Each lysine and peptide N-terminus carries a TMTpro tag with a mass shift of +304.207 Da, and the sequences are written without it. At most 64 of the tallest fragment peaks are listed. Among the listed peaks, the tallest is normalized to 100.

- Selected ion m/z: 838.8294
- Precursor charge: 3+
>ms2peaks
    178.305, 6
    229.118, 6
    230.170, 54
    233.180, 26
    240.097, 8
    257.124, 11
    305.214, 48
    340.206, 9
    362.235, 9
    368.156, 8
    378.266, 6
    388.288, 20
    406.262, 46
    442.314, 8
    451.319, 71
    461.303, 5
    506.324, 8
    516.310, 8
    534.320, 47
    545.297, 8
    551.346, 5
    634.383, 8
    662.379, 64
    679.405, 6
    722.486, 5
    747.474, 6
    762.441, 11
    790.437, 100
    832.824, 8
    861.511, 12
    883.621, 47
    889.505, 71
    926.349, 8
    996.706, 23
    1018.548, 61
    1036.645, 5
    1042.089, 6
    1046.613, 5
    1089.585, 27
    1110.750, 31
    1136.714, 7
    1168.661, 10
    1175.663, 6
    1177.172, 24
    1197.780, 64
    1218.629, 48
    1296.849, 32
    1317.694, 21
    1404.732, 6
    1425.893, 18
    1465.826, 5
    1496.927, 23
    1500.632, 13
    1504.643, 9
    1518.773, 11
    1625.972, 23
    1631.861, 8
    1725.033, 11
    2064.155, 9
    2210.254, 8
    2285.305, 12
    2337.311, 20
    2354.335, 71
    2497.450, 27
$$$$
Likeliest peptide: TQQQVEAEVSNIKK
Certainty: confident
Modified residues: only the fixed ones | Theoretical neutral mass: 2513.4635 Da | Bond coverage: 13 of 13 | From protein: COP9 signalosome complex subunit 7b (Cops7b, Q8BV13) | Position in protein: 205-218 | Species: Mus musculus
Peak annotations:
229.118,VE internal
257.124,QQ internal
305.214,whole tag
378.266,a1
406.262,b1
442.314,y2++
451.319,y1
506.324,a2
516.310,b2-H2O
534.320,b2
634.383,a3
662.379,b3
762.441,a4
790.437,b4
832.824,parent-H2O+++
861.511,a5
883.621,y2
889.505,b5
996.706,y3
1018.548,b6
1089.585,b7
1110.750,y4
1197.780,y5
1218.629,b8
1296.849,y6
1317.694,b9
1404.732,b10
1425.893,y7
1496.927,y8
1518.773,b11
1625.972,y9
1631.861,b12
1725.033,y10
2064.155,b13

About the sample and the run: Sample: Mus musculus. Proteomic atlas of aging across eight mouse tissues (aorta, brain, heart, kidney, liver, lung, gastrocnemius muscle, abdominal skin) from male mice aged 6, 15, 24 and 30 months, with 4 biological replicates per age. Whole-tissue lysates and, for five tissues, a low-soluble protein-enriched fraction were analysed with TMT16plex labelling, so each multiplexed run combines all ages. The sample: strain: C57BL/6J; genotype: wild type; mixed in run: ages 6, 15, 24 and 30 months. The peptides come from proteins digested with trypsin. MS used: Orbitrap Fusion Lumos.